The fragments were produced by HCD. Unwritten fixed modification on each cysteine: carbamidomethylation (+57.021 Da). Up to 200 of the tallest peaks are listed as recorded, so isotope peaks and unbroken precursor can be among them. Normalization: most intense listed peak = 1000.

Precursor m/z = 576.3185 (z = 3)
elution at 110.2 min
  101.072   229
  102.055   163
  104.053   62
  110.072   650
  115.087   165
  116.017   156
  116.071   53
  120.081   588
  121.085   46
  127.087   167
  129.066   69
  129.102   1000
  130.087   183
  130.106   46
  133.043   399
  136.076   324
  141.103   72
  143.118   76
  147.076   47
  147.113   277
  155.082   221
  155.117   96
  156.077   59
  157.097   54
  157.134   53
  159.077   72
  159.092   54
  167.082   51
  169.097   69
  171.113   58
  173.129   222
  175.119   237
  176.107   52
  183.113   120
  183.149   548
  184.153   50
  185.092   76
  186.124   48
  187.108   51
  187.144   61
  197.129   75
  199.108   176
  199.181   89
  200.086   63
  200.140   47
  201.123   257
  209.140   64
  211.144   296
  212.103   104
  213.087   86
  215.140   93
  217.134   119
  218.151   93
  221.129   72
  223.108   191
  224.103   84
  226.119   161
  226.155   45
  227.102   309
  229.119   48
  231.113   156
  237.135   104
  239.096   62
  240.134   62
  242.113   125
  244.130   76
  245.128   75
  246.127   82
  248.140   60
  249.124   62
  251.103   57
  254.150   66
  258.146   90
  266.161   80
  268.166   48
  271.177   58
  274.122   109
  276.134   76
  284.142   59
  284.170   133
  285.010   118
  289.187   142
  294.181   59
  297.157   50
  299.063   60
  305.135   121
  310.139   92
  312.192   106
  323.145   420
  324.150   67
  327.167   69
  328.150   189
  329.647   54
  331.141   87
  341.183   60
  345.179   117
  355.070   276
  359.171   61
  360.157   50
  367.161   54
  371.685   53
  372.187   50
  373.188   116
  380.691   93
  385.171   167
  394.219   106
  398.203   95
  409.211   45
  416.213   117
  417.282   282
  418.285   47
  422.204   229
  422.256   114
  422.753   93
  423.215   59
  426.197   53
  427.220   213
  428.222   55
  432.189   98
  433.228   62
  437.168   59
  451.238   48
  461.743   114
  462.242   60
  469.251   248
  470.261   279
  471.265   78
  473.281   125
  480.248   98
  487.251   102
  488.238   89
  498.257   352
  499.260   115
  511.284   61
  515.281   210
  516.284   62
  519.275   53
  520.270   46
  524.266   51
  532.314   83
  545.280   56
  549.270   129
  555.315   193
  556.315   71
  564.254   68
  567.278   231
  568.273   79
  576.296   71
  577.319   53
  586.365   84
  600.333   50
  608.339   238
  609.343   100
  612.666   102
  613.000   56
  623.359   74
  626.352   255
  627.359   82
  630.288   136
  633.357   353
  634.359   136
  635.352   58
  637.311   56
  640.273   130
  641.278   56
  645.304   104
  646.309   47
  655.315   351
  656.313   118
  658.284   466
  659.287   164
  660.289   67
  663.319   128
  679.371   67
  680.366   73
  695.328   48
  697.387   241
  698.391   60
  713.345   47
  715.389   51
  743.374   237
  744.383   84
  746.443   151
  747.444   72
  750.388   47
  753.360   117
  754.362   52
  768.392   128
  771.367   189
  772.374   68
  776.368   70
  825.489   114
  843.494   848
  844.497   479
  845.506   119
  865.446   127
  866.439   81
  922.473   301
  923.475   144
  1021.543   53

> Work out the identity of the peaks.
y1 147.113, y2 218.151, y3 289.187, y4 417.282, y5 532.314, y6 633.357, y7 746.443, y8 843.494, y8^2+ 422.256, b2 227.102, b3 328.150, b4 385.171, b5 498.257, b6 658.284, b7 771.367, y1-H2O 129.102, y1-NH3 130.087, y2-H2O 200.140, y2-NH3 201.123, y3-H2O 271.177, y5-NH3 515.281, y5-NH3^2+ 258.146, y8-H2O 825.489, b3-H2O 310.139, b4-H2O 367.161, b5-H2O 480.248, b6-H2O 640.273, b7-H2O 753.360, a2 199.108, a5 470.261, a6 630.288, a7 743.374, int. PLT-H2O 294.181, int. PLT 312.192, int. TDK-H2O 327.167, int. GLC 331.141, int. TDK 345.179, int. TDKA 416.213, int. PLTD 427.220, int. TGLC 432.189, int. PLTDK 555.315, int. PLTDKA 626.352, Imm-E 102.055, Imm-C(cam) 133.043, y1-H2O M+1 130.106, y4 M+1 418.285, int. PLTD M+1 428.222, a5 M+1 471.265, b5 M+1 499.260, y5-NH3 M+1 516.284, int. PLTDK M+1 556.315, int. PLTDKA M+1 627.359, y6 M+1 634.359, b6-H2O M+1 641.278, b6 M+1 659.287, b6 M+2 660.289, a7 M+1 744.383, y7 M+1 747.444, b7-H2O M+1 754.362, b7 M+1 772.374, y8 M+1 844.497, y8 M+2 845.506

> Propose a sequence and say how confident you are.
PETGLCLLPLTDKAAK - 99%

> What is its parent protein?
Plectin (PLEC, Q15149), residues 3012 to 3027.

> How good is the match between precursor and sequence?
Calculation gives m/z 576.3184, hence an error of +0.1 ppm.